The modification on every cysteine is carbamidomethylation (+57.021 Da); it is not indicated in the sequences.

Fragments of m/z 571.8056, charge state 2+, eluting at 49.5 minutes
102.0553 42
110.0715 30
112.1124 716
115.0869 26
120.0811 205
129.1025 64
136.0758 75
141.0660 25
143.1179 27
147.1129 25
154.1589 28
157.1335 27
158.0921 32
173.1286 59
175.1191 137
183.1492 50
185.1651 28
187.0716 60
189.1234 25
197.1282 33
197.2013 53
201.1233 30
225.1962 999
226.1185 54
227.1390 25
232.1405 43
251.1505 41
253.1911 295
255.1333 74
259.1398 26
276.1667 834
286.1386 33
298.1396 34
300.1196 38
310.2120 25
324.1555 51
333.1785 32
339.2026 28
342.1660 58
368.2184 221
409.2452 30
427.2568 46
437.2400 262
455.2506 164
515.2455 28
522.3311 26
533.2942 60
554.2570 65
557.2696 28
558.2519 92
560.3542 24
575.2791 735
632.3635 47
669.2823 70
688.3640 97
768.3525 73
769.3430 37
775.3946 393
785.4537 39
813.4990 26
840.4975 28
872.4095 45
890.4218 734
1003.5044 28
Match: [+26.0157]-LLDSLPSDTR
Conf.: 0.90
Mods: an acetaldehyde adduct on the N-terminus
Calculated monoisotopic mass: 1141.5979 Da
Precursor error: -1.1 ppm
Cleavages seen: 7 of 9
From protein: Plasma protease C1 inhibitor (SERPING1, P05155)
Stretches of unproven order: P6-D8
Peak identities: 175.1191 y1; 276.1667 y2; 575.2791 y5; 688.3640 y6; 775.3946 y7; 890.4218 y8; 1003.5044 y9; 253.1911 b2; 368.2184 b3; 455.2506 b4; 158.0921 y1-NH3; 259.1398 y2-NH3; 557.2696 y5-H2O; 558.2519 y5-NH3; 872.4095 y8-H2O; 437.2400 b4-H2O; 112.1124 a1; 225.1962 a2; 427.2568 a4; 173.1286 internal SL-CO; 201.1233 internal SL; 300.1196 internal PSD

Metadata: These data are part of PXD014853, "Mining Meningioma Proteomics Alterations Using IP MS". Taxonomy: Homo sapiens. Sample details: material: brain tumor tissue lysate; treatment: immunoprecipitation with anti-ANXA2 antibody; extract: ANXA2 immunoprecipitate, SDS-PAGE separated. Cleaved with trypsin. Setup: Q Exactive, HCD.